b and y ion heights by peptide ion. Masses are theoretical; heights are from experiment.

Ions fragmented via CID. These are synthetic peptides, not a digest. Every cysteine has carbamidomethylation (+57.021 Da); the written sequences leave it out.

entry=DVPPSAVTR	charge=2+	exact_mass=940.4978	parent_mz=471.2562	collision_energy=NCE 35
{364.208, 1000} y7++
{727.410, 76} y7
{215.103, 24} b2
{630.357, 15} y6
{312.155, 7} b3
{175.119, 4} y1
{413.743, 4} y8++
{409.208, 3} b4
{375.235, 3} y3
{567.277, 2} b6
{666.346, 2} b7
{767.393, 1} b8
{276.167, 1} y2
{446.272, 1} y4
{496.240, 1} b5
{533.304, 1} y5
{267.156, 1} y5++
{826.478, 1} y8

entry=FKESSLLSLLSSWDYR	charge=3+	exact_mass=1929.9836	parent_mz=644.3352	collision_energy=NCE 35
{813.353, 1000} y6
{338.182, 567} y2
{726.321, 536} y5
{797.412, 371} b14++
{559.826, 344} b10++
{926.437, 281} y7
{1005.562, 224} b9
{503.284, 214} b9++
{453.209, 193} y3
{603.342, 181} b11++
{892.465, 105} y15++
{892.477, 105} b8
{805.445, 104} b7
{878.943, 70} b15++
{739.898, 65} b13++
{563.780, 61} y9++
{463.722, 54} y7++
{692.361, 51} b6
{520.264, 50} y8++
{639.289, 49} y4
{1118.646, 46} b10
{620.322, 46} y10++
{276.171, 40} b2
{407.180, 37} y6++
{446.742, 27} b8++
{363.664, 27} y5++
{1039.521, 20} y8
{1126.553, 20} y9
{403.226, 18} b7++
{579.277, 18} b5
{828.417, 15} y14++
{320.148, 15} y4++
{492.245, 14} b4
{405.213, 13} b3
{1205.678, 11} b11
{227.108, 8} y3++
{720.380, 5} y12++
{1292.710, 2} b12
{346.684, 1} b6++
{1239.637, 1} y10
{1593.816, 1} b14
{290.142, 1} b5++

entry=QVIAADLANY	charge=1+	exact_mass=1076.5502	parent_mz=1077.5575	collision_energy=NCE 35
{782.441, 1000} b8
{896.484, 997} b9
{711.404, 565} b7
{598.320, 302} b6
{737.346, 295} y7
{666.309, 292} y6
{850.430, 260} y8
{483.293, 147} b5
{595.272, 70} y5
{412.255, 56} b4
{480.245, 51} y4
{367.161, 42} y3
{341.218, 25} b3
{949.499, 20} y9
{296.124, 1} y2

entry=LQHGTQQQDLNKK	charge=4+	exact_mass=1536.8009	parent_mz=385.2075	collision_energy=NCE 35
{251.671, 1000} y4++
{464.572, 573} b12+++
{518.744, 441} b9++
{501.272, 396} y8++
{432.893, 247} y11+++
{475.580, 235} y12+++
{502.335, 223} y4
{437.243, 213} y7++
{368.200, 177} y9+++
{373.214, 153} y6++
{389.251, 145} y3
{617.362, 137} y5
{580.307, 124} y10++
{397.201, 120} b7++
{333.172, 107} b6++
{379.209, 95} b3
{334.517, 77} y8+++
{551.796, 76} y9++
{242.150, 72} b2
{309.184, 67} y5++
{461.230, 61} b8++
{190.108, 44} b3++
{665.337, 43} b6
{537.278, 42} b5
{249.145, 39} y6+++
{147.113, 35} y1
{275.208, 33} y2
{291.831, 31} y7+++
{195.129, 31} y3++
{745.420, 25} y6
{436.230, 22} b4
{793.395, 21} b7
{648.836, 20} y11++
{575.286, 20} b10++
{632.307, 14} b11++
{218.619, 10} b4++
{168.116, 4} y4+++
{138.108, 4} y2++
{387.207, 3} y10+++
{696.355, 1} b12++
{873.479, 1} y7
{206.459, 1} y5+++
{1036.481, 1} b9

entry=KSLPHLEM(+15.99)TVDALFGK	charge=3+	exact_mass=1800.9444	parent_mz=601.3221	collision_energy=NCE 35
{837.432, 1000} y15++
{737.374, 509} y13++
{650.351, 279} y6
{828.427, 210} b15++
{576.808, 186} b10++
{535.324, 163} y5
{563.330, 162} b5
{850.467, 137} y8
{793.916, 134} y14++
{634.321, 115} b11++
{805.457, 114} b7
{527.273, 109} b9++
{620.318, 100} y11++
{749.419, 97} y7
{476.750, 97} b8++
{403.232, 94} b7++
{997.502, 92} y9
{688.848, 82} y12++
{726.382, 79} b13++
{351.203, 78} y3
{799.916, 73} b14++
{676.414, 55} b6
{1126.545, 45} y10
{499.255, 40} y9++
{464.287, 40} y4
{329.218, 34} b3
{204.134, 33} y2
{375.213, 27} y7++
{338.711, 23} b6++
{669.840, 18} b12++
{282.169, 16} b5++
{426.271, 16} b4
{1239.629, 15} y11
{952.492, 7} b8
{216.134, 6} b2
{268.166, 5} y5++
{1376.688, 1} y12
{1338.672, 1} b12
{1267.635, 1} b11
{1053.540, 1} b9
{1451.756, 1} b13

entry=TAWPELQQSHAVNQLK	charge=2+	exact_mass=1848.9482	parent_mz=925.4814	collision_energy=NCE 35
{746.399, 1000} y13++
{839.439, 450} y14++
{1491.791, 114} y13
{896.495, 97} y8
{1348.664, 87} b12
{809.463, 86} y7
{502.298, 78} y4
{1024.553, 72} y9
{1152.612, 71} y10
{672.404, 70} y6
{1265.696, 53} y11
{601.367, 44} y5
{1249.596, 43} b11
{852.429, 40} b15++
{698.351, 39} b6
{795.887, 34} b14++
{1178.559, 32} b10
{633.352, 25} y11++
{826.409, 23} b7
{1394.739, 17} y12
{1462.707, 16} b13
{359.171, 14} b3
{1590.766, 13} b14
{954.468, 12} b8
{1041.500, 10} b9
{674.836, 9} b12++
{388.255, 9} y3
{1703.850, 8} b15
{585.267, 8} b5
{456.224, 6} b4
{625.302, 4} b11++
{731.857, 4} b13++
{576.810, 3} y10++
{1677.871, 3} y14
{260.197, 2} y2
{448.751, 2} y8++
{1748.908, 1} y15

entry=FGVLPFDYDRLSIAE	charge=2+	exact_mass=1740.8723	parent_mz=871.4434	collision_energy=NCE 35
{1325.637, 1000} y11
{719.864, 318} y12++
{663.322, 309} y11++
{797.909, 202} y14++
{797.917, 202} b14++
{966.489, 140} y8
{762.398, 127} b13++
{304.166, 124} b3
{803.426, 92} y7
{417.250, 82} b4
{705.856, 77} b12++
{776.398, 72} b7
{1081.516, 63} y9
{688.399, 52} y6
{1323.673, 37} b11
{1410.705, 35} b12
{939.461, 33} b8
{1228.584, 33} y10
{1438.721, 33} y12
{1054.488, 32} b9
{1210.589, 31} b10
{661.371, 24} b6
{1523.789, 20} b13
{662.340, 18} b11++
{532.298, 12} y5
{514.302, 11} b5
{769.398, 11} y13++
{332.182, 8} y3
{419.214, 7} y4
{605.798, 5} b10++
{1594.811, 4} y14
{1594.826, 4} b14
{541.262, 3} y9++
{614.796, 2} y10++
{402.217, 2} y7++
{1537.790, 1} y13
{483.748, 1} y8++